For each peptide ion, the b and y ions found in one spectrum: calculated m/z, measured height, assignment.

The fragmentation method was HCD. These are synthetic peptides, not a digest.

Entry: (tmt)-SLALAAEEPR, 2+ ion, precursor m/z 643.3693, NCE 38
175.119; I=18 = y1 / 272.172; I=100 = y2 / 317.202; I=17 = b1 / 401.214; I=6 = y3 / 430.286; I=11 = b2 / 501.323; I=18 = b3 / 601.294; I=2 = y5 / 614.407; I=13 = b4
672.331; I=3 = y6 / 685.445; I=12 = b5 / 756.482; I=8 = b6 / 785.415; I=2 = y7 / 856.452; I=3 = y8 / 885.524; I=8 = b7 / 969.536; I=3 = y9 / 1014.567; I=6 = b8

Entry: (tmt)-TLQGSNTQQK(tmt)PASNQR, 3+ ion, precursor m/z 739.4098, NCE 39
175.119; I=34 = y1 / 303.178; I=9 = y2 / 331.218; I=42 = b1 / 417.220; I=6 = y3 / 444.302; I=27 = b2 / 504.252; I=12 = y4 / 515.304; I=10 = y7(2+) / 572.361; I=30 = b3
575.290; I=7 = y5 / 579.333; I=13 = y8(2+) / 629.382; I=11 = b4 / 643.362; I=12 = y9(2+) / 672.342; I=100 = y6 / 693.886; I=11 = y10(2+) / 716.414; I=11 = b5 / 772.943; I=76 = b10(2+)
794.424; I=4 = y12(2+) / 822.934; I=23 = y13(2+) / 830.457; I=19 = b6 / 856.988; I=7 = b12(2+) / 886.964; I=21 = y14(2+) / 900.504; I=4 = b13(2+) / 931.505; I=8 = b7 / 943.506; I=22 = y15(2+)
957.526; I=7 = b14(2+) / 1021.555; I=31 = b15(2+) / 1059.563; I=9 = b8 / 1157.659; I=6 = y8 / 1187.622; I=7 = b9

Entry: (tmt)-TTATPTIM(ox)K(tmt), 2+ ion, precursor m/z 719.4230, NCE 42
331.218; I=45 = b1 / 376.276; I=51 = y1 / 432.266; I=48 = b2 / 503.303; I=82 = b3 / 523.311; I=7 = y2 / 604.350; I=100 = b4 / 636.395; I=3 = y3 / 802.451; I=25 = b6
834.496; I=6 = y5 / 915.535; I=13 = b7

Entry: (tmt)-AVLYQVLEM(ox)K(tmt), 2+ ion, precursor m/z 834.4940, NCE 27
301.207; I=52 = b1 / 376.276; I=33 = y1 / 400.276; I=96 = b2 / 513.360; I=100 = b3 / 523.311; I=38 = y2 / 652.354; I=42 = y3 / 676.423; I=58 = b4 / 765.438; I=41 = y4
804.482; I=58 = b5 / 864.506; I=27 = y5 / 903.550; I=49 = b6 / 992.565; I=28 = y6 / 1016.634; I=25 = b7 / 1145.677; I=28 = b8 / 1155.628; I=32 = y7 / 1268.712; I=17 = y8
1367.781; I=10 = y9

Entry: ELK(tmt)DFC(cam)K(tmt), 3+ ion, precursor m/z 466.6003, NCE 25
243.134; I=3 = b2 / 268.657; I=14 = y2(2+) / 342.191; I=13 = y3(2+) / 358.213; I=4 = b4(2+) / 376.276; I=78 = y1 / 431.747; I=8 = b5(2+) / 536.306; I=100 = y2 / 578.333; I=34 = y5(2+)
600.392; I=11 = b3 / 683.375; I=12 = y3 / 715.419; I=14 = b4 / 798.402; I=9 = y4

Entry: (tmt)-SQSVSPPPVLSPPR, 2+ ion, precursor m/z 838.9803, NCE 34
175.119; I=14 = y1 / 272.172; I=4 = y2 / 317.202; I=32 = b1 / 369.224; I=35 = y3 / 431.761; I=3 = y8(2+) / 445.261; I=35 = b2 / 456.257; I=17 = y4 / 480.287; I=3 = y9(2+)
532.293; I=52 = b3 / 569.341; I=9 = y5 / 573.338; I=7 = y11(2+) / 631.361; I=58 = b4 / 718.393; I=100 = b5 / 765.462; I=7 = y7 / 815.446; I=6 = b6 / 862.515; I=24 = y8
912.499; I=3 = b7 / 959.567; I=78 = y9 / 1046.599; I=48 = y10 / 1108.620; I=5 = b9 / 1145.668; I=13 = y11 / 1221.704; I=5 = b10 / 1232.700; I=19 = y12 / 1308.736; I=8 = b11
1360.758; I=6 = y13 / 1502.842; I=2 = b13

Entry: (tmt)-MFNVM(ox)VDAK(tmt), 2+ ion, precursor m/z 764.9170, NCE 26
361.211; I=29 = b1 / 376.276; I=14 = y1 / 447.313; I=100 = y2 / 508.279; I=17 = b2 / 562.340; I=17 = y3 / 622.322; I=22 = b3 / 661.408; I=12 = y4 / 721.390; I=26 = b4
808.444; I=13 = y5 / 868.426; I=8 = b5 / 907.512; I=6 = y6 / 967.494; I=5 = b6 / 1021.555; I=9 = y7 / 1082.521; I=43 = b7 / 1153.558; I=5 = b8 / 1168.623; I=13 = y8